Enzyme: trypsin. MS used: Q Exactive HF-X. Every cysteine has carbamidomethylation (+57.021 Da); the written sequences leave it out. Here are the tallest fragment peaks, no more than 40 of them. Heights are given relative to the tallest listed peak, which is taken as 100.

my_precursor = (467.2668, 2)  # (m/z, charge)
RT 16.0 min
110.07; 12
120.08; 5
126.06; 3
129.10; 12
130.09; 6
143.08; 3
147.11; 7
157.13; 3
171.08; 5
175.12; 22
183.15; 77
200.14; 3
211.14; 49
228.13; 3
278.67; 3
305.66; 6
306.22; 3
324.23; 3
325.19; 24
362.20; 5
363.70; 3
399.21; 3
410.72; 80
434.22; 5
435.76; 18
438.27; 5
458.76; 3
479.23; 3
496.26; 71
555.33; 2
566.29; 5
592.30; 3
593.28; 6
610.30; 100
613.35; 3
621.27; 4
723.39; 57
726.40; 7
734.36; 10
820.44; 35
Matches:
1. IPINPSHR: 99%
Mods: none | Error: -0.2 ppm | Backbone bonds with an ion: 6 of 7
Assigned peaks:
immonium H: 110.07
y1: 175.12
a2: 183.15
int. IN-CO: 200.14
b2: 211.14
int. IN: 228.13
y5++: 305.66
b3-H2O: 306.22
b3: 324.23
int. PIN: 325.19
y6++: 362.20
y3: 399.21
y7++: 410.72
b4: 438.27
p-NH3++: 458.76
y4-NH3: 479.23
y4: 496.26
y5-H2O: 592.30
y5-NH3: 593.28
y5: 610.30
y6: 723.39
y7: 820.44